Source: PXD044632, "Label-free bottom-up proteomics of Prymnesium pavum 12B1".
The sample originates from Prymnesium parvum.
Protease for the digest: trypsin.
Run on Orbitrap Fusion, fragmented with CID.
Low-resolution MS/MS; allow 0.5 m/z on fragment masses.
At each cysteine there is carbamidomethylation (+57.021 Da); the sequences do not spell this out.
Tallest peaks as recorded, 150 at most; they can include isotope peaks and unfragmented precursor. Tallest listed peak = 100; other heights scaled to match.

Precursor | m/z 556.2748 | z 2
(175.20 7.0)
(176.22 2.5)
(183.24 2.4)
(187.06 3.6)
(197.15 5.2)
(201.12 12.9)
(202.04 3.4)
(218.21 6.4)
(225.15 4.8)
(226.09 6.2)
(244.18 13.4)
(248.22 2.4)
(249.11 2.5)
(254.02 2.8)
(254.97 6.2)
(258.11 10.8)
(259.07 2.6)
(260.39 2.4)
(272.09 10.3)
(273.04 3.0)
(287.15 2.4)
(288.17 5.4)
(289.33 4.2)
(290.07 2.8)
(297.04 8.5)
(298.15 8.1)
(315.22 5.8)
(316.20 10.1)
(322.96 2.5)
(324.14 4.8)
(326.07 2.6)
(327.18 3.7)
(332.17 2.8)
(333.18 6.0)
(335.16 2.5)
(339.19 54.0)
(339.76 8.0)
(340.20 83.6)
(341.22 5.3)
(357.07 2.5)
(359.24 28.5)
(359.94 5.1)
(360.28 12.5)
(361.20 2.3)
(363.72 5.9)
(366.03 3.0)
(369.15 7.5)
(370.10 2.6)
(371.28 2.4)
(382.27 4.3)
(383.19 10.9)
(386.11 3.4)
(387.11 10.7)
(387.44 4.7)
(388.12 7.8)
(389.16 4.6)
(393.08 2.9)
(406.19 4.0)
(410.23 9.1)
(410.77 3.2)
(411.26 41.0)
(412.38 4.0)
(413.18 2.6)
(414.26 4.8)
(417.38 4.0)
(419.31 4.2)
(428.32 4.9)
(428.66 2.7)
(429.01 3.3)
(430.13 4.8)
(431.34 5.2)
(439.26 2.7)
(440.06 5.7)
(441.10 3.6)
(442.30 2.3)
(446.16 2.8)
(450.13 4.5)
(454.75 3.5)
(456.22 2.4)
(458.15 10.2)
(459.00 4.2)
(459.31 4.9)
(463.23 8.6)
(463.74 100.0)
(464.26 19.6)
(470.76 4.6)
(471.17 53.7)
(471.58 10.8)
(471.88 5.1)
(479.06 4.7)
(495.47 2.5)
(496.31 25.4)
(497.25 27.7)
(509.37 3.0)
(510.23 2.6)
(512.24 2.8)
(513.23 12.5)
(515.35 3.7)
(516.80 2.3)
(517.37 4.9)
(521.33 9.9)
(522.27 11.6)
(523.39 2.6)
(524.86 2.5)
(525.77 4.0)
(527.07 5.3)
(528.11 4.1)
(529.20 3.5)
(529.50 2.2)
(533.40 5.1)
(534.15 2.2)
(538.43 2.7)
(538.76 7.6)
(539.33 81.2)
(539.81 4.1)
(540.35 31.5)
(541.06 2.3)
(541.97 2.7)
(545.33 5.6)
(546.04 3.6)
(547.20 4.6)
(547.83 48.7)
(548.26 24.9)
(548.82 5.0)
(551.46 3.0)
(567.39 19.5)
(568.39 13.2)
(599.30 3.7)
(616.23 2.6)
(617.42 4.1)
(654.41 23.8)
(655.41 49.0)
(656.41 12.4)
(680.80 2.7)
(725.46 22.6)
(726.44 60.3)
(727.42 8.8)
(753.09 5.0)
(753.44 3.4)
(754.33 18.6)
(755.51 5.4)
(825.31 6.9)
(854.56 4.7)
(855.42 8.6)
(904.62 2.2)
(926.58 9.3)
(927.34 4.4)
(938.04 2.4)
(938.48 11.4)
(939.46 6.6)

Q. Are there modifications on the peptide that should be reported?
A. None to report.

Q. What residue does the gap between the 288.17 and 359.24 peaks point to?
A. Here the gap is 71.07, a match for alanine (A) with its residue mass of 71.04.

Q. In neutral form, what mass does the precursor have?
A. The neutral mass is 1110.535 Da, from (m/z − 1.00728) × 2.

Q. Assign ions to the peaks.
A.
mz,ion
175.20,y1
187.06,b2
258.11,b3
288.17,y2
359.24,y3
369.15,b4-H2O
370.10,b4-H2O isotope
387.11,b4
458.15,b5
459.00,b5 isotope
463.74,y9^2+
496.31,y4
545.33,b6
567.39,y5
616.23,b7
654.41,y6
725.46,y7
753.44,b8

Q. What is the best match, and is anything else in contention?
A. ADAEASAHALR
Posterior probability: 99%
Lower-ranked matches: none in contention

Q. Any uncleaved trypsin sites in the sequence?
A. None were missed.